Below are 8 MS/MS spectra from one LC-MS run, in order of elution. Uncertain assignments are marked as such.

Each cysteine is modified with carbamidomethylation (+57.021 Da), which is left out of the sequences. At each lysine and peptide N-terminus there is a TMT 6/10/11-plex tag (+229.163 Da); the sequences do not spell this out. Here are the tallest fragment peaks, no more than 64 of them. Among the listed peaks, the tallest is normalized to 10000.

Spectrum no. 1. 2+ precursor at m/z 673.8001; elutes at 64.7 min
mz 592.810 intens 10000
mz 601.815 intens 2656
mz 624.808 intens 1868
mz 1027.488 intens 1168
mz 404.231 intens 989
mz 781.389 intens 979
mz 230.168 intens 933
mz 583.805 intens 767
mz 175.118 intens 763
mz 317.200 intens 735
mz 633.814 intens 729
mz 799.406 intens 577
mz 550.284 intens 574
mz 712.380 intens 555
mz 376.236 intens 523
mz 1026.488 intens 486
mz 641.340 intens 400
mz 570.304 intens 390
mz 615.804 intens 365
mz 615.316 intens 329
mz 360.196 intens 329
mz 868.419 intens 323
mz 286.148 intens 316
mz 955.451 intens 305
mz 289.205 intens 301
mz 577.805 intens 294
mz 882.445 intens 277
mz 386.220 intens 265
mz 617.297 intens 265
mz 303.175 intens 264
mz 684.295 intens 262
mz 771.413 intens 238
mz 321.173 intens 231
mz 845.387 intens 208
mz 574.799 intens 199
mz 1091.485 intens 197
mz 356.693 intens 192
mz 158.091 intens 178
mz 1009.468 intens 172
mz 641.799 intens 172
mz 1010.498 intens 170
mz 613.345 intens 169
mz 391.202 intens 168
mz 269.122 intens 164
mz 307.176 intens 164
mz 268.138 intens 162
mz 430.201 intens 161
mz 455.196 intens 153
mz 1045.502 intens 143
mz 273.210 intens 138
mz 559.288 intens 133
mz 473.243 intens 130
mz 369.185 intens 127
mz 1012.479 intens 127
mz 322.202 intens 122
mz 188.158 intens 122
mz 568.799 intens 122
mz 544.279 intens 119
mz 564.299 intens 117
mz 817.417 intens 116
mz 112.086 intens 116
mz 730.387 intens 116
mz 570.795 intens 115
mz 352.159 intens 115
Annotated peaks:
  175.118 y1 +R
  303.175 y2 +Q
  317.200 b1 +S
  404.231 b2 +S
  158.091 y1-NH3
  286.148 y2-NH3
  845.387 y8-H3PO4
  386.220 b2-H2O
  570.304 b4-H3PO4
  641.340 b5-H3PO4
  712.380 b6-H3PO4
  799.406 b7-H3PO4
  289.205 a1
  376.236 a2
  624.808 precursor-H3PO4^2
  641.799 precursor-CH4SO^2
  112.086 imm(R-NH3)
  230.168 whole tag
Best hit: SSPS[Phospho]AASM[Oxidation]QR (moderate, 80%) or SSPSAAS[Phospho]M[Oxidation]QR (very weak, 10%) or SS[Phospho]PSAASM[Oxidation]QR (very weak, 10%)
Source protein: Flagellar associated protein (CHLRE_09g387689v5, A0A2K3DDV4)

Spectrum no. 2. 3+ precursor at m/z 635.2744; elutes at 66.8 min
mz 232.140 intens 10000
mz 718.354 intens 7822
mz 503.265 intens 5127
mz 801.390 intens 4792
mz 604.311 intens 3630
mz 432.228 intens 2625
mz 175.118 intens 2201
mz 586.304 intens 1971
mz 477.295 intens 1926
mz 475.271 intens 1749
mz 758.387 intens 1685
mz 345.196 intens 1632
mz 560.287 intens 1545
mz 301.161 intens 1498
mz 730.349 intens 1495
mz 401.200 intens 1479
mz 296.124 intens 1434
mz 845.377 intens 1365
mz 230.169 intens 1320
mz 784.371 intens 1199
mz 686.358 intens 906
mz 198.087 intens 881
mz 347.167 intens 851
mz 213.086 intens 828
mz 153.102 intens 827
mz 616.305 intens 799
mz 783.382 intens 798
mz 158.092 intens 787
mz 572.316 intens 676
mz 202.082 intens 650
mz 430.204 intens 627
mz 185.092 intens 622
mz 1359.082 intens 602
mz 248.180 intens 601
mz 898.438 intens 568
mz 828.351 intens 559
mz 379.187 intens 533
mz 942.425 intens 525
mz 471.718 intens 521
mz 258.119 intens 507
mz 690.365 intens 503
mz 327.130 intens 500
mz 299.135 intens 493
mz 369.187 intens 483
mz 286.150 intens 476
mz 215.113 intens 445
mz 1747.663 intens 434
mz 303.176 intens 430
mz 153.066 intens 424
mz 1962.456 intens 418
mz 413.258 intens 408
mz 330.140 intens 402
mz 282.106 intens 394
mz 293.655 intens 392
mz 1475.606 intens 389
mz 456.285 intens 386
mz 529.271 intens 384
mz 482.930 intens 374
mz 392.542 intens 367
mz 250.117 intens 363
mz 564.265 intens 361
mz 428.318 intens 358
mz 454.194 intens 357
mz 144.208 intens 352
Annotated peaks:
  175.118 y1 +R
  232.140 y2 +G
  345.196 b1 +D
  432.228 b2 +S
  503.265 b3 +A
  604.311 b4 +T
  718.354 b5 +N
  158.092 y1-NH3
  215.113 y2-NH3
  586.304 b4-H2O
  801.390 b6-H3PO4
  898.438 b7-H3PO4
  475.271 a3
  185.092 int(PD-CO)
  202.082 int(NS)
  213.086 int(PD)
  327.130 int(PDN)
  230.169 whole tag
Best hit: DSATNT[Phospho]PDNSVM[Oxidation]NGR (strong, 95%)
Elemental formula: C68[13C]4H120N22[15N]O33PS; Error: +1.7 ppm; Source protein: Protein kinase domain-containing protein (CHLRE_12g507750v5, A0A2K3D2U5)

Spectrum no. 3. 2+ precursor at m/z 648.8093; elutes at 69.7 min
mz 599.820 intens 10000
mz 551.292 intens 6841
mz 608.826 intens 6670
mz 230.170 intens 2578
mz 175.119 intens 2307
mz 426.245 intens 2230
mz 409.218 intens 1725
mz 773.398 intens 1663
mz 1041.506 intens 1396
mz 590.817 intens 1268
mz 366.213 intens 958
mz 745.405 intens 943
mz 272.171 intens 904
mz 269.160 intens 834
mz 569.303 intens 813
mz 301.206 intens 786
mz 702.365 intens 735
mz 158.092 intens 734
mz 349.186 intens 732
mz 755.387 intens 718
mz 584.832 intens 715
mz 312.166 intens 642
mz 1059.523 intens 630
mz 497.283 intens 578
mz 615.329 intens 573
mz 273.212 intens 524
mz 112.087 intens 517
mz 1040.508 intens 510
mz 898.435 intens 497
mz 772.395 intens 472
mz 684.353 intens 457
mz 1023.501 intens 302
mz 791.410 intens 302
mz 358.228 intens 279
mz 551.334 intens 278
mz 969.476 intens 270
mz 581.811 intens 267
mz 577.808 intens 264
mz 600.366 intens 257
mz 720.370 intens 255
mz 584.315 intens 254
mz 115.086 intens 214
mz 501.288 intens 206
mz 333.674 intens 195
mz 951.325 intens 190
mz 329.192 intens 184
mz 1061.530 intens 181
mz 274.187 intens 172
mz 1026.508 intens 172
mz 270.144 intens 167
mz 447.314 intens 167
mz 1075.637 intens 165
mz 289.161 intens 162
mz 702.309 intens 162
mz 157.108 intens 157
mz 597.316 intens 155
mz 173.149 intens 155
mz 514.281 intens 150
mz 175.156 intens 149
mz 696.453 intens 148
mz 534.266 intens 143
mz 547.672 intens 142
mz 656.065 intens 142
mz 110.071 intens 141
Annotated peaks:
  175.119 y1 +R
  329.192 y3 +PG
  426.245 y4 +P
  497.283 y5 +A
  584.315 y6 +S
  772.395 y8 +ST
  301.206 b1 +A
  358.228 b2 +G
  157.108 y1-H2O
  158.092 y1-NH3
  312.166 y3-NH3
  409.218 y4-NH3
  898.435 y10-H3PO4
  514.281 b4-H3PO4
  615.329 b5-H3PO4
  702.365 b6-H3PO4
  773.398 b7-H3PO4
  273.212 a1
  599.820 precursor-H3PO4^2
  112.087 imm(R-NH3)
  230.170 whole tag
Best hit: AGS[Phospho]STSAPPGR (strong, 95%)
Elemental formula: C47[13C]4H87N15[15N]O21P; Error: -2.6 ppm; Source protein: Uncharacterized protein (CHLRE_06g289600v5, A0A2K3DQB5)

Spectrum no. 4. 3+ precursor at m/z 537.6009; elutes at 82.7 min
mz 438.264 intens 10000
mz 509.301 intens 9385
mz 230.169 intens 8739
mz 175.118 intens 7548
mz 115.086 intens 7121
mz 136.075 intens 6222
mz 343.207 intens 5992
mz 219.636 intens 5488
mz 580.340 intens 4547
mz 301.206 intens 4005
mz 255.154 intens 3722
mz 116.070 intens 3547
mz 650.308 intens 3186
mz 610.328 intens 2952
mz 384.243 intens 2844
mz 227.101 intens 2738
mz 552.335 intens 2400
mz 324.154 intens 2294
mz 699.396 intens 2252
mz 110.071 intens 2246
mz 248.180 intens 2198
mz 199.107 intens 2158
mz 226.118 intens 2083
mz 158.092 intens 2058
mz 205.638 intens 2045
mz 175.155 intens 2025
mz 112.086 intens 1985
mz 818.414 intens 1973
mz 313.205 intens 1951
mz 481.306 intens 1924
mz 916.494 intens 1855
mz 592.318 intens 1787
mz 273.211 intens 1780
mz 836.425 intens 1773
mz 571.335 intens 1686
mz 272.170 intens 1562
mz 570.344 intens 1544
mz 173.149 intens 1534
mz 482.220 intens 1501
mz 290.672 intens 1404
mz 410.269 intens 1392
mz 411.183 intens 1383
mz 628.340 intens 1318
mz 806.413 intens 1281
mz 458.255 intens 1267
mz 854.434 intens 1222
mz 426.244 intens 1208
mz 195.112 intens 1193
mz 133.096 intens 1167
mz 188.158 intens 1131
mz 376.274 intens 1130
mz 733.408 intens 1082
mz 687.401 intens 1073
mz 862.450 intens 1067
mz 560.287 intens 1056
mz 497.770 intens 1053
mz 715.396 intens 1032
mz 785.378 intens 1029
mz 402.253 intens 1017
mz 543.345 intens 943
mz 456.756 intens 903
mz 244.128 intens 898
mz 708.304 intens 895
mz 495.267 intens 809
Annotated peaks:
  175.118 y1 +R
  343.207 y3 +PA
  708.304 y6 +PST[Phospho]
  301.206 b1 +A
  438.264 b2 +H
  219.636 b2^2
  509.301 b3 +A
  255.154 b3^2
  580.340 b4 +A
  290.672 b4^2
  158.092 y1-NH3
  426.244 y4-H3PO4
  610.328 y6-H3PO4
  836.425 y8-H3PO4
  273.211 a1
  410.269 a2
  481.306 a3
  195.112 int(PP)
  199.107 int(PE-CO)
  227.101 int(PE)
  324.154 int(PPE)
  411.183 int(PEPS)
  110.071 imm(H)
  112.086 imm(R-NH3)
  230.169 whole tag
Best hit: AHAAPPEPST[Phospho]PAR (strong, 90%) or AHAAPPEPS[Phospho]TPAR (very weak, 5%)
Elemental formula: C64[13C]4H109N19[15N]O23P; Error: -0.5 ppm; Source protein: Uncharacterized protein (CHLRE_09g387912v5, A0A2K3DDV8)

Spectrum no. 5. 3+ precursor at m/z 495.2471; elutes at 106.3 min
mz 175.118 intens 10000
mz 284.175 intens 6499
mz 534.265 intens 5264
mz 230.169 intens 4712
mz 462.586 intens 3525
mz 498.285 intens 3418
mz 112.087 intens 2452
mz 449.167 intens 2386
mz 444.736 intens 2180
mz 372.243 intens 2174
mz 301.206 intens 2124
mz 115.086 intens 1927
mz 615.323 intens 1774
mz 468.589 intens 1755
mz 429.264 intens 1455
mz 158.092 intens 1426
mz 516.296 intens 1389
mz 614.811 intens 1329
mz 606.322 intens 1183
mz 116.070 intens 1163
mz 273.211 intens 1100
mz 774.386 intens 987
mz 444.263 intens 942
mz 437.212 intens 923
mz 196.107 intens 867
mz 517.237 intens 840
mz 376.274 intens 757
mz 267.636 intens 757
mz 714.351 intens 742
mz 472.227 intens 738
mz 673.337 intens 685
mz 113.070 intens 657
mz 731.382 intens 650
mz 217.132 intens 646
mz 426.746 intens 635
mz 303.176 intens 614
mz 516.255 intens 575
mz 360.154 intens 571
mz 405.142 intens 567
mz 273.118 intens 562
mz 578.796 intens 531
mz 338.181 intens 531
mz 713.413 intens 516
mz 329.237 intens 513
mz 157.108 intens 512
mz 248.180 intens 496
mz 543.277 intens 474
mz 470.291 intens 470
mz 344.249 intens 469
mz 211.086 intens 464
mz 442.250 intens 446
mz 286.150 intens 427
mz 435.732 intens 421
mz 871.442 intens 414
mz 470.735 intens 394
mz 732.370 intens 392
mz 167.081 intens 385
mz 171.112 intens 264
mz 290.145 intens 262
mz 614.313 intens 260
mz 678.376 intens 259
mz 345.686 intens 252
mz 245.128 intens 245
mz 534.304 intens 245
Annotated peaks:
  175.118 y1 +R
  290.145 y2 +D
  437.212 y3 +F
  534.265 y4 +P
  267.636 y4^2
  345.686 y5^2 +R
  444.736 y7^2 +PT
  301.206 b1 +A
  372.243 b2 +A
  429.264 b3 +G
  157.108 y1-H2O
  158.092 y1-NH3
  273.118 y2-NH3
  516.255 y4-H2O
  517.237 y4-NH3
  673.337 y5-NH3
  774.386 y6-NH3
  871.442 y7-NH3
  435.732 y7-H2O^2
  543.277 y10-H3PO4^2
  498.285 b4-H3PO4
  426.746 b7-H3PO4^2
  606.322 b10-H3PO4^2
  273.211 a1
  344.249 a2
  462.586 precursor-H3PO4^3
  217.132 int(PF-CO)
  245.128 int(PF)
  360.154 int(PFD)
  714.351 int(PTRPFD)
  112.087 imm(R-NH3)
  230.169 whole tag
Best hit: AAGS[Phospho]PTRPFDR (very strong, 98%)
Elemental formula: C58[13C]4H100N18[15N]O21P; Error: +0.8 ppm; Source protein: Uncharacterized protein (CHLRE_09g387912v5, A0A2K3DDV8)

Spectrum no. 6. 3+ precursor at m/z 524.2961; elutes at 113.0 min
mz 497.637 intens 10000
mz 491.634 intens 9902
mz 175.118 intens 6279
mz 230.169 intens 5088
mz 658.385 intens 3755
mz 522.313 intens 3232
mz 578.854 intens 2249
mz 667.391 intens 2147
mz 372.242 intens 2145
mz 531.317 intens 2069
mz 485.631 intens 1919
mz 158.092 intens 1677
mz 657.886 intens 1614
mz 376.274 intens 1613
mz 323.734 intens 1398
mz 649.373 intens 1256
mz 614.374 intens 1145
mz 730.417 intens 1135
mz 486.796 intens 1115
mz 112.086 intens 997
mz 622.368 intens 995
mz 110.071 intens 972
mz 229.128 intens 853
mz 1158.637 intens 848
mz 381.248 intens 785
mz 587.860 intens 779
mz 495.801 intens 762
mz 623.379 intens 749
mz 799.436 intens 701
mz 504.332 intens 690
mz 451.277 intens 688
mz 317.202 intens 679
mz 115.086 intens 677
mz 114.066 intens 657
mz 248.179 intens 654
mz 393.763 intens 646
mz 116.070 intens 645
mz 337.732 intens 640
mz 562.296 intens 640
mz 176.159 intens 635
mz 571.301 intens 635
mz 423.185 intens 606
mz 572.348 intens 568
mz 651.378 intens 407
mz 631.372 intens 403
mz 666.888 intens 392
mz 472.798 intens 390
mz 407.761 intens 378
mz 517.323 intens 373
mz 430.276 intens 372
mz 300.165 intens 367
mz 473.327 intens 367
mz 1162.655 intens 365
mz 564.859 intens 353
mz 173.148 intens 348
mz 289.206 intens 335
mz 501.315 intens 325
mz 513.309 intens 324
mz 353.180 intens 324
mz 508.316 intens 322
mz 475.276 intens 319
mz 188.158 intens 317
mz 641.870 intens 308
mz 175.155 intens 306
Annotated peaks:
  175.118 y1 +R
  430.276 y4 +LAA
  501.315 y5 +A
  572.348 y6 +A
  730.417 y8 +AS
  317.202 b1 +S
  337.732 b2^2 +K
  571.301 b7^2
  158.092 y1-NH3
  229.128 y2-NH3
  300.165 y3-NH3
  799.436 y9-H3PO4
  372.242 b3-H3PO4^2
  407.761 b4-H3PO4^2
  451.277 b5-H3PO4^2
  486.796 b6-H3PO4^2
  522.313 b7-H3PO4^2
  562.296 b7-H2O^2
  578.854 b8-H3PO4^2
  614.374 b9-H3PO4^2
  289.206 a1
  491.634 precursor-H3PO4^3
  112.086 imm(R-NH3)
  230.169 whole tag
Best hit: SKS[Phospho]ASAALAAR (strong, 95%)
Elemental formula: C58[13C]8H118N17[15N]2O22P; Error: +1.2 ppm; Source protein: Uncharacterized protein (CHLRE_03g199871v5, A0A2K3DZJ7)

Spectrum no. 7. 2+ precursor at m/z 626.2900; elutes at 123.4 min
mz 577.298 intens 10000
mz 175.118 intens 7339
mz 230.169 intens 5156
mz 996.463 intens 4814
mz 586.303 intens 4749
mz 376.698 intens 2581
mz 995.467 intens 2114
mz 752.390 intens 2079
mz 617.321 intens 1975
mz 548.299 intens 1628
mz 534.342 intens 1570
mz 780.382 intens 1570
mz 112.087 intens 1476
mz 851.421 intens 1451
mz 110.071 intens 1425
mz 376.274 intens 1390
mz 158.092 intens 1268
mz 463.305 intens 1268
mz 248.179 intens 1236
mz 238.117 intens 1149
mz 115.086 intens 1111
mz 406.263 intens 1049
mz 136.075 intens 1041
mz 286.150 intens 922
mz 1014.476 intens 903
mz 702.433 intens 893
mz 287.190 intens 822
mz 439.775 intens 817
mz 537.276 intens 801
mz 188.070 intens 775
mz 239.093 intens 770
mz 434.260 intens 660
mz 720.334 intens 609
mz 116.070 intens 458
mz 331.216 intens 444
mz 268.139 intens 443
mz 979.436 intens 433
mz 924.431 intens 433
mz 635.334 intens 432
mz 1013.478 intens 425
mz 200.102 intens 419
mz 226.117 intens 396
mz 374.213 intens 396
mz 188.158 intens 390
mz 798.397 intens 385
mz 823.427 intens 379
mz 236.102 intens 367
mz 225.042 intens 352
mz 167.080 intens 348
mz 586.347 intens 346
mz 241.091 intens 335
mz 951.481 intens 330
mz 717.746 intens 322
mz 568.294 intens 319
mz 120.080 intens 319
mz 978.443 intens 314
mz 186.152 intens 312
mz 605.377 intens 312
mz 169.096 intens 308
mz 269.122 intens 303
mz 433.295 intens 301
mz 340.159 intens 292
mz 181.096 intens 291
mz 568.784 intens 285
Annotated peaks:
  175.118 y1 +R
  374.213 y3 +AQ
  537.276 y4 +Y
  287.190 b1 +G
  434.260 b2 +F
  548.299 b3 +N
  158.092 y1-NH3
  286.150 y2-NH3
  720.334 y6-H3PO4
  617.321 b4-H3PO4
  780.382 b5-H3PO4
  851.421 b6-H3PO4
  406.263 a2
  577.298 precursor-H3PO4^2
  200.102 int(AQ)
  112.087 imm(R-NH3)
  120.080 imm(F)
  136.075 imm(Y)
  230.169 whole tag
Best hit: GFNS[Phospho]YAQR (very strong, 99%)
Elemental formula: C49[13C]4H80N14[15N]O18P; Error: +0.5 ppm; Source protein: pyridoxal 5'-phosphate synthase (glutamine hydrolyzing) (CHLRE_15g643550v5, A0A2K3CWZ6)

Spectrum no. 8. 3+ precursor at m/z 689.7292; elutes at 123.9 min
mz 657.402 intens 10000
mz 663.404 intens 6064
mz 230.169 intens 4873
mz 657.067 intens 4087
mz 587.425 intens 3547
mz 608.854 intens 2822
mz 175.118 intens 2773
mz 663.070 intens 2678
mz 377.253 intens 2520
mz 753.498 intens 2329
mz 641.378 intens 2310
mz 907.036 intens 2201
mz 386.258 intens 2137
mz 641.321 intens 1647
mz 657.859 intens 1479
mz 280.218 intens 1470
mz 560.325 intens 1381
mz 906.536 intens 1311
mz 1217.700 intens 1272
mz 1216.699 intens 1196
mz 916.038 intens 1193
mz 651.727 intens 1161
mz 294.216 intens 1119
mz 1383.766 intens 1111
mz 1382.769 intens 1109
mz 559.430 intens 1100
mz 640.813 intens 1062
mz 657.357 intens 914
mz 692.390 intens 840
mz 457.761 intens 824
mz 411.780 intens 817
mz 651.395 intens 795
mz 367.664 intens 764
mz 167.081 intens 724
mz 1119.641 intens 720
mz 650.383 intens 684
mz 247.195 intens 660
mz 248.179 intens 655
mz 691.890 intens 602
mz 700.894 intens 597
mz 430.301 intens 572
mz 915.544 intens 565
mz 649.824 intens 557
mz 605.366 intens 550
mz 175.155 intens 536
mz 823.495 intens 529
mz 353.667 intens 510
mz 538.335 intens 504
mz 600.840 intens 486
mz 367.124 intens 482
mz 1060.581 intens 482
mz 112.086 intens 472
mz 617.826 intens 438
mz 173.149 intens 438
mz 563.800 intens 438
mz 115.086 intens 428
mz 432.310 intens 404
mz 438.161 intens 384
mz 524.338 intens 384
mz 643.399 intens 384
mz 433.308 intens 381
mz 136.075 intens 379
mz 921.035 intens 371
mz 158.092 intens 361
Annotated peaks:
  175.118 y1 +R
  823.495 y5
  1119.641 y8 +PQA
  560.325 y8^2
  1216.699 y9 +P
  608.854 y9^2
  587.425 b1 +K
  294.216 b1^2
  158.092 y1-NH3
  1382.769 y11-H3PO4
  691.890 y11-H3PO4^2
  753.498 b3-H3PO4
  377.253 b3-H3PO4^2
  538.335 b6-H3PO4^2
  559.430 a1
  657.067 precursor-H3PO4^3
  112.086 imm(R-NH3)
  136.075 imm(Y)
  230.169 whole tag
  692.390 y11-H3PO4^2 iso1
  1217.700 y9 iso1
  1383.766 y11-H3PO4 iso1
Best hit: KPS[Phospho]PPQAGAYKR (very strong, 99%)
Elemental formula: C82[13C]12H155N21[15N]3O25P; Error: +0.5 ppm; Source protein: Parkin-co-regulated gene product (PACRG, B1B601)

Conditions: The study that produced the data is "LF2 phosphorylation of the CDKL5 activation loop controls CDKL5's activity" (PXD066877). Origin (species): Chlamydomonas reinhardtii. The study asks how the kinase CDKL5 (LF5) is activated by LF2 and how its loss changes cilia in Chlamydomonas. Purified flagella from wild type and lf5 mutant cells, along with CDKL5 mutant and rescued strains, were compared by TMT-labelled proteomics and phosphoproteomics. Each run holds a TMT mix of several strains. Sample details: method: TMT 6-plex, Q Exactive Plus. Digested with trypsin. The spectra were recorded with HCD fragmentation.